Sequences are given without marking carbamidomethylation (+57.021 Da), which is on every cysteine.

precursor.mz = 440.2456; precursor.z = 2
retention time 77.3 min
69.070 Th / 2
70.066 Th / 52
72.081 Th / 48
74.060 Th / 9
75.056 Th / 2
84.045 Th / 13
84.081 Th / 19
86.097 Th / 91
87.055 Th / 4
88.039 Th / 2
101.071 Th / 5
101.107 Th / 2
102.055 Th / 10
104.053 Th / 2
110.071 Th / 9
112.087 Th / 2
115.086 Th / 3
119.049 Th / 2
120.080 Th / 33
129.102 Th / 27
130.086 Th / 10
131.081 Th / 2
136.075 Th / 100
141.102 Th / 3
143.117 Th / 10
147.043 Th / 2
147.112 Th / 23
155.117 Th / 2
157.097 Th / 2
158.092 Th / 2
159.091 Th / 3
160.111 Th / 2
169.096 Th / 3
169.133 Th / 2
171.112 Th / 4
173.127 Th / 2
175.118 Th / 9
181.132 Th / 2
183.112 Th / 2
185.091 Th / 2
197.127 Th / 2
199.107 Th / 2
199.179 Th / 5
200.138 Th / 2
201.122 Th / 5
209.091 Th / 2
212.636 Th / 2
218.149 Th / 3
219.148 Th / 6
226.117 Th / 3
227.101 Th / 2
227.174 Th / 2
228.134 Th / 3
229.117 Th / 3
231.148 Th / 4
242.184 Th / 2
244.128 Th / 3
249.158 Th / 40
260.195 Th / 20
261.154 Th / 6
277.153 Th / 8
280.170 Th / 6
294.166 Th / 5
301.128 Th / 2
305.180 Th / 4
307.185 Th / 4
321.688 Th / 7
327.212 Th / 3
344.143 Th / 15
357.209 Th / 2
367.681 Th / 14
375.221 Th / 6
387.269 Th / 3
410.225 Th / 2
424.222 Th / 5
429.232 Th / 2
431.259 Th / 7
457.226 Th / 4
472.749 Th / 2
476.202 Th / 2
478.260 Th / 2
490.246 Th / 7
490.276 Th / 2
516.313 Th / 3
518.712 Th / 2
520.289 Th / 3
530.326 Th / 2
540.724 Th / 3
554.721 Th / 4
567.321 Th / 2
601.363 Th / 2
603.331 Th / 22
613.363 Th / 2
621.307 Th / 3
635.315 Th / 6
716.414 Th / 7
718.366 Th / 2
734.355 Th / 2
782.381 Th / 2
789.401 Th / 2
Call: YLIDDLK, 0.99
Modified residues: none | Intensity explained: 52% | Backbone bonds with an ion: 6 of 6 | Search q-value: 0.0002 | Protein match: PYD and CARD domain containing (LOC115567534, A0A671Y314) | Residues: 188-194 | Organism: Sparus aurata | Residues the ladder does not order: none
Identified fragments: imm K-17 = 84.08, imm L/I = 86.10, imm D = 88.04, imm K = 101.11, y1-18 = 129.10, y1-17 = 130.09, imm Y = 136.08, y1 = 147.11, int. LI-28 = 199.18, int. ID-28 = 201.12, int. LI = 227.17, int. ID = 229.12, y2-18 = 242.18, a2 = 249.16, y2 = 260.20, b2 = 277.15, int. IDD = 344.14, y3-18 = 357.21, y3 = 375.22, int. LIDD = 457.23, y4 = 490.25, y5 = 603.33, y6 = 716.41

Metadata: The sample under study is from Sparus aurata. Conditions of this sample: material: skin mucus; treatment: hypoxia. Proteolytic enzyme: trypsin. Spectra were acquired on Q Exactive.